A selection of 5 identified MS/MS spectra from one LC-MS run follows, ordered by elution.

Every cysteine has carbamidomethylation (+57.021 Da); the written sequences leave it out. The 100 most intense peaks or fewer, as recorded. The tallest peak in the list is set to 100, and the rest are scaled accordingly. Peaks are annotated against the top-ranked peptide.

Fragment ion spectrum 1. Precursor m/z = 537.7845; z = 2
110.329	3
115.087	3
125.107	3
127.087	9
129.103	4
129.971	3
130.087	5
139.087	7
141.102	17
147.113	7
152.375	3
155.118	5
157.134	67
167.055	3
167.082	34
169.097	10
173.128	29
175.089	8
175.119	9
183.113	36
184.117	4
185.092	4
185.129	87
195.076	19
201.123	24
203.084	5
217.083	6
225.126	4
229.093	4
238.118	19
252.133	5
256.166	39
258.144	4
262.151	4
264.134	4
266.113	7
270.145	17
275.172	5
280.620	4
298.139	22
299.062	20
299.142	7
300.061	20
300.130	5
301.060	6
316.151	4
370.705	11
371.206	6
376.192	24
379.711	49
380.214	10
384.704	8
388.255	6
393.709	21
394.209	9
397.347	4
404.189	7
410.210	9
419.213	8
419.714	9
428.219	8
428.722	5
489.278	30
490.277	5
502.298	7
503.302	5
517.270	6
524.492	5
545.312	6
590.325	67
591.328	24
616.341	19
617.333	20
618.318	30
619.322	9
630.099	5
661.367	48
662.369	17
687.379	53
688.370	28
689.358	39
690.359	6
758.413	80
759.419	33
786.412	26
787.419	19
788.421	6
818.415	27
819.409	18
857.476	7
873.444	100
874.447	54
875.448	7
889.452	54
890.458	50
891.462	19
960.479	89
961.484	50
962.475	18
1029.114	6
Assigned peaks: 147.113: y1+ +K; 275.172: y2+ +Q; 388.255: y3+ +L; 502.298: y4+ +N; 616.341: y5+ +N; 687.379: y6+ +A; 818.415: y7+ +M; 889.452: y8+ +A; 185.129: b2+ +LA; 256.166: b3+ +A; 129.103: y1-H2O+; 130.087: y1-NH3+; 258.144: y2-NH3+; 157.134: a2+; 300.130: int(ANN); 503.302: y4+ isotope; 890.458: y8+ isotope; 891.462: y8+ 2nd isotope
Rank 1: LAAMANNLQK selected as M+1 [90%]

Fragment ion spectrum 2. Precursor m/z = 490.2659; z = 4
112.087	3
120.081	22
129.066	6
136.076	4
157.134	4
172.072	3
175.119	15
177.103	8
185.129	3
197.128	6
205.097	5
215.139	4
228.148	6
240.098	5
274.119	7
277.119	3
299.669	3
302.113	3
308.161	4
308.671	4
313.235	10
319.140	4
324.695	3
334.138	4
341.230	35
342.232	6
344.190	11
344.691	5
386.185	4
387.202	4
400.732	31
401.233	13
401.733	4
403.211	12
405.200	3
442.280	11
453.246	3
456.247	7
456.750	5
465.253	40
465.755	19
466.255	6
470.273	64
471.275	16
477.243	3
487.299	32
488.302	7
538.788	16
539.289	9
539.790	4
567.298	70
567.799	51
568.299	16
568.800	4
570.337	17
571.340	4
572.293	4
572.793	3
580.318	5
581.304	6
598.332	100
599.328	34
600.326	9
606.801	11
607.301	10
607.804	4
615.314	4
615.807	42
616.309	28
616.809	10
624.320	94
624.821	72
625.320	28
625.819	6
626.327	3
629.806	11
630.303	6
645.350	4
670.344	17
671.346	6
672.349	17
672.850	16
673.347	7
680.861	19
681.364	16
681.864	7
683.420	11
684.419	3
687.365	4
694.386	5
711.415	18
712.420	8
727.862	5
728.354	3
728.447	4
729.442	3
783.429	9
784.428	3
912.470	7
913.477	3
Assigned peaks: 175.119: y1+ +R; 403.211: y3+ +PM; 308.671: y5++ +GR; 344.190: y6++ +A; 400.732: y7++ +L; 465.253: y8++ +E; 538.788: y9++ +F; 567.298: y10++ +G; 624.320: y11++ +N; 680.861: y12++ +L; 228.148: b2+ +RA; 341.230: b3+ +L; 470.273: b4+ +E; 598.332: b5+ +Q; 299.669: b5++; 711.415: b6+ +L; 386.185: y3-NH3+; 670.344: y6-NH3+; 783.429: y7-NH3+; 912.470: y8-NH3+; 456.247: y8-H2O++; 615.314: y11-H2O++; 615.807: y11-NH3++; 672.349: y12-NH3++; 453.246: b4-NH3+; 580.318: b5-H2O+; 581.304: b5-NH3+; 694.386: b6-NH3+; 313.235: a3+; 442.280: a4+; 570.337: a5+; 683.420: a6+; 129.066: int(AG); 157.134: int(AL-CO); 172.072: int(NG); 177.103: int(GF-CO); 185.129: int(AL); 205.097: int(GF); 277.119: int(FE); 319.140: int(NGF); 334.138: int(GFE); 112.087: imm. R-NH3; 120.081: imm. F; 342.232: b3+ isotope; 344.691: y6++ isotope; 401.233: y7++ isotope; 401.733: y7++ 2nd isotope; 456.750: y8-H2O++ isotope; 465.755: y8++ isotope; 466.255: y8++ 2nd isotope; 471.275: b4+ isotope; 539.289: y9++ isotope; 539.790: y9++ 2nd isotope; 567.799: y10++ isotope; 568.299: y10++ 2nd isotope; 568.800: y10++ 3rd isotope; 571.340: a5+ isotope; 616.309: y11-NH3++ isotope; 616.809: y11-NH3++ 2nd isotope; 624.821: y11++ isotope; 625.320: y11++ 2nd isotope; 625.819: y11++ 3rd isotope; 671.346: y6-NH3+ isotope; 672.850: y12-NH3++ isotope; 673.347: y12-NH3++ 2nd isotope; 681.364: y12++ isotope; 681.864: y12++ 2nd isotope; 684.419: a6+ isotope; 712.420: b6+ isotope; 784.428: y7-NH3+ isotope; 913.477: y8-NH3+ isotope
Rank 1: RALEQLNGFELAGRPMR [99%]
Mass error: +1.5 ppm

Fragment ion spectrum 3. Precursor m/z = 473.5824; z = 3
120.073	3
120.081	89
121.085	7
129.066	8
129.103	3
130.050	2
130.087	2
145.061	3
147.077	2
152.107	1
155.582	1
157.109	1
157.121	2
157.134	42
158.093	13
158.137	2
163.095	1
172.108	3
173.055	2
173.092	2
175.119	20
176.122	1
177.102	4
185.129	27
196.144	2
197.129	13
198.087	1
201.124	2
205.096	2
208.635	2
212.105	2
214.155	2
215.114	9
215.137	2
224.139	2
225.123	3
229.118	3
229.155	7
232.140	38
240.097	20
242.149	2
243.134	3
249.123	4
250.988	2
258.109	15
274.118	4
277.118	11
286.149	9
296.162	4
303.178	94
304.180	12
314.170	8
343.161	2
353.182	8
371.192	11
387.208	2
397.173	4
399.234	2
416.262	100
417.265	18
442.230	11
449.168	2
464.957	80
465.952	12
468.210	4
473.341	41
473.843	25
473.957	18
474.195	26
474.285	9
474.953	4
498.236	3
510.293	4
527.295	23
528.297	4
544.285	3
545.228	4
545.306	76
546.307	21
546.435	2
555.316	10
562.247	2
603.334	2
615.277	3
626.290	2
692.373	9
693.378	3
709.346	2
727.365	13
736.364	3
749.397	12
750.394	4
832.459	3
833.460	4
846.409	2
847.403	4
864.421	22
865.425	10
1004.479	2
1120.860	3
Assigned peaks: 175.119: y1+ +R; 232.140: y2+ +G; 303.178: y3+ +A; 416.262: y4+ +L; 208.635: y4++; 545.306: y5+ +E; 692.373: y6+ +F; 749.397: y7+ +G; 864.421: y8+ +N(deam); 185.129: b2+ +AL; 314.170: b3+ +E; 442.230: b4+ +Q; 555.316: b5+ +L; 727.365: b7+ +N(deam)G; 157.109: y1-H2O+; 158.093: y1-NH3+; 215.114: y2-NH3+; 286.149: y3-NH3+; 399.234: y4-NH3+; 527.295: y5-H2O+; 846.409: y8-H2O+; 847.403: y8-NH3+; 544.285: y10-H2O++; 296.162: b3-H2O+; 709.346: b7-H2O+; 157.134: a2+; 129.066: int(AG); 145.061: int(N(deam)G-CO); 173.055: int(N(deam)G); 177.102: int(GF-CO); 201.124: int(LN(deam)-CO); 205.096: int(GF); 214.155: int(QL-CO); 215.137: int(LE-CO); 225.123: int(LE-H2O); 229.118: int(LN(deam)); 240.097: int(EQ-H2O); 242.149: int(QL); 243.134: int(LE); 249.123: int(FE-CO); 258.109: int(EQ); 277.118: int(FE); 353.182: int(LEQ-H2O); 371.192: int(LEQ); 449.168: int(N(deam)GFE); 120.081: imm. F; 121.085: imm. F isotope; 158.137: a2+ isotope; 176.122: y1+ isotope; 304.180: y3+ isotope; 417.265: y4+ isotope; 528.297: y5-H2O+ isotope; 546.307: y5+ isotope; 693.378: y6+ isotope; 750.394: y7+ isotope; 865.425: y8+ isotope
Rank 1: ALEQLN(deam)GFELAGR [99%]
Mass error: +3.7 ppm

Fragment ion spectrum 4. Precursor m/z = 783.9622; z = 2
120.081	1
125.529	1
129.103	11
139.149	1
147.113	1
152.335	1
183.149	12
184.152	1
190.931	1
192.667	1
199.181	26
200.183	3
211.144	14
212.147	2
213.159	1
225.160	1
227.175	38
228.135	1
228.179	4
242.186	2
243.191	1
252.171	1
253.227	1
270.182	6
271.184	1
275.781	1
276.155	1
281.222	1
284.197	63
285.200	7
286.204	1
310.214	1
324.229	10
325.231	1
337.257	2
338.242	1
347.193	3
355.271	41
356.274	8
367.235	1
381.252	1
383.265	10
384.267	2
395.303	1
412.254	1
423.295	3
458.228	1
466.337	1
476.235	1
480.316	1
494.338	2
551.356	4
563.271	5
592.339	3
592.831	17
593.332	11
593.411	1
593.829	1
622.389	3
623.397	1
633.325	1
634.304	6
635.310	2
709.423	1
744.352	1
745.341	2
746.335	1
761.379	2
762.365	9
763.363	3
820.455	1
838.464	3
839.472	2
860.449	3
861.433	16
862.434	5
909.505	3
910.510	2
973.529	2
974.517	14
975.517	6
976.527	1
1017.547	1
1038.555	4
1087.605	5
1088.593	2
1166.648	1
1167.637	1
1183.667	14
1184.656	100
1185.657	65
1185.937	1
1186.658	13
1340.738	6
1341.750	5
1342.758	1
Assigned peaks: 147.113: y1+ +K; 276.155: y2+ +E; 347.193: y3+ +A; 476.235: y4+ +Q(deam); 563.271: y5+ +S; 634.304: y6+ +A; 762.365: y7+ +Q; 861.433: y8+ +V; 974.517: y9+ +I; 1087.605: y10+ +I; 1184.656: y11+ +P; 592.831: y11++; 1340.738: y13+ +GV; 227.175: b2+ +LL; 284.197: b3+ +G; 383.265: b4+ +V; 480.316: b5+ +P; 129.103: y1-H2O+; 458.228: y4-H2O+; 744.352: y7-H2O+; 745.341: y7-NH3+; 1166.648: y11-H2O+; 1167.637: y11-NH3+; 199.181: a2+; 355.271: a4+; 183.149: int(PI-CO); 211.144: int(PI); 213.159: int(IV); 228.135: int(VQ); 270.182: int(LGV); 310.214: int(VPI); 324.229: int(PII); 367.235: int(LGVP); 412.254: int(IVQA); 423.295: int(VPII); 551.356: int(PIIVQ); 622.389: int(PIIVQA); 184.152: int(PI-CO) isotope; 200.183: a2+ isotope; 212.147: int(PI) isotope; 228.179: b2+ isotope; 271.184: int(LGV) isotope; 285.200: b3+ isotope; 286.204: b3+ 2nd isotope; 325.231: int(PII) isotope; 356.274: a4+ isotope; 384.267: b4+ isotope; 593.332: y11++ isotope; 593.829: y11++ 2nd isotope; 623.397: int(PIIVQA) isotope; 635.310: y6+ isotope; 763.363: y7+ isotope; 862.434: y8+ isotope; 975.517: y9+ isotope; 976.527: y9+ 2nd isotope; 1185.657: y11+ isotope; 1186.658: y11+ 2nd isotope; 1341.750: y13+ isotope; 1342.758: y13+ 2nd isotope
Rank 1: LLGVPIIVQASQ(deam)AEK [99%]
Mass error: +4.5 ppm

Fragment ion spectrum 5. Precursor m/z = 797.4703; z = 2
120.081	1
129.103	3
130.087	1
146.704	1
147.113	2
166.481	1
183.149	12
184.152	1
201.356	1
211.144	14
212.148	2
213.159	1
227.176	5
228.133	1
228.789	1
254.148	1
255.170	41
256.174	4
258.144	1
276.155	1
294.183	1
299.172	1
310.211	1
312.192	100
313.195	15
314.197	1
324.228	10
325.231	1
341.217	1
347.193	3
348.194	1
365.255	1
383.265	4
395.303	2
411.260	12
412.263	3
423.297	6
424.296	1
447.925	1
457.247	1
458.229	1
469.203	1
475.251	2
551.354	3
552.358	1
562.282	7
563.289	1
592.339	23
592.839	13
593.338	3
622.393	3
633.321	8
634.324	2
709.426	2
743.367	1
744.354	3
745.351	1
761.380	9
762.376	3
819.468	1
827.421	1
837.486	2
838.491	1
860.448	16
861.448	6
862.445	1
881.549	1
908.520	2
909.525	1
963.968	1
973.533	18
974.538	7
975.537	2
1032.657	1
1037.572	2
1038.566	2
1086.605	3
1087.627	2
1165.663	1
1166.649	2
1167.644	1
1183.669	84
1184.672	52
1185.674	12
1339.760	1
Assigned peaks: 147.113: y1+ +K; 276.155: y2+ +E; 347.193: y3+ +A; 475.251: y4+ +Q; 562.282: y5+ +S; 633.321: y6+ +A; 761.380: y7+ +Q; 860.448: y8+ +V; 973.533: y9+ +I; 1183.669: y11+ +PI; 592.339: y11++; 1339.760: y13+ +GV; 255.170: b2+ +(ac)-VL; 312.192: b3+ +G; 411.260: b4+ +V; 129.103: y1-H2O+; 130.087: y1-NH3+; 258.144: y2-H2O+; 458.229: y4-NH3+; 743.367: y7-H2O+; 744.354: y7-NH3+; 1165.663: y11-H2O+; 1166.649: y11-NH3+; 294.183: b3-H2O+; 227.176: a2+; 383.265: a4+; 183.149: int(PI-CO); 211.144: int(PI); 213.159: int(IV); 228.133: int(VQ); 254.148: int(GVP); 299.172: int(VQA); 310.211: int(VPI); 324.228: int(PII); 341.217: int(IVQ); 423.297: int(VPII); 551.354: int(PIIVQ); 622.393: int(PIIVQA); 184.152: int(PI-CO) isotope; 212.148: int(PI) isotope; 256.174: b2+ isotope; 313.195: b3+ isotope; 314.197: b3+ 2nd isotope; 325.231: int(PII) isotope; 348.194: y3+ isotope; 412.263: b4+ isotope; 552.358: int(PIIVQ) isotope; 563.289: y5+ isotope; 592.839: y11++ isotope; 593.338: y11++ 2nd isotope; 634.324: y6+ isotope; 745.351: y7-NH3+ isotope; 861.448: y8+ isotope; 862.445: y8+ 2nd isotope; 974.538: y9+ isotope; 975.537: y9+ 2nd isotope; 1167.644: y11-NH3+ isotope; 1184.672: y11+ isotope; 1185.674: y11+ 2nd isotope
Rank 1: (ac)-VLGVPIIVQASQAEK [99%]
Mass error: +7.7 ppm

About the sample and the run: This sample is of Homo sapiens origin. Protease for the digest: trypsin. The technique used to fragment the peptides was HCD.